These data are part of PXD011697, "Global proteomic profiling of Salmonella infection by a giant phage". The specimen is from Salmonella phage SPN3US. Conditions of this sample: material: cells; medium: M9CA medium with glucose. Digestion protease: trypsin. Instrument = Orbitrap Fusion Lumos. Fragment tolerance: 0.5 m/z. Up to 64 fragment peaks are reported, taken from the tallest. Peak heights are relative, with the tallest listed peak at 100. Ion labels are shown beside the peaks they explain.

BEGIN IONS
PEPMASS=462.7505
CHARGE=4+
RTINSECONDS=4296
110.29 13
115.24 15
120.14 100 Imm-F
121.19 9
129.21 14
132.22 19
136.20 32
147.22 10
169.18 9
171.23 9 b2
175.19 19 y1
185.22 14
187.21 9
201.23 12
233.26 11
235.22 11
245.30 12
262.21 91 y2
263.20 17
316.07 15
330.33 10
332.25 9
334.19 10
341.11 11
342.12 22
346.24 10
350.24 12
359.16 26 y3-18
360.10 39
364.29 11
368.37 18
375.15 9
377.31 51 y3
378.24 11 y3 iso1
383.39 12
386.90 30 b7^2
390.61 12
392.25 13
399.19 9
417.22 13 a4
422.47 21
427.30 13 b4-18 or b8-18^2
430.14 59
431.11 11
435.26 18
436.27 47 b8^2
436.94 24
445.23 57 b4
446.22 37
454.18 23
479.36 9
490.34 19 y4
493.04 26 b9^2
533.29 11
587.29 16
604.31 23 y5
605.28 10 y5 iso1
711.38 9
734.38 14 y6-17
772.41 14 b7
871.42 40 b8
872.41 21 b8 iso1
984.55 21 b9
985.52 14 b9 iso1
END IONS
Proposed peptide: AVHHPTEVILFNIDSR
P(correct): 99%
Runners-up: none close
Mods: none
Calculated monoisotopic mass: 1846.9690 Da
Intensity explained: 50%
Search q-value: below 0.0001
Neutral mass: 1846.973 Da
Residues the ladder does not order: A1-V2, P5-E7, L10-F11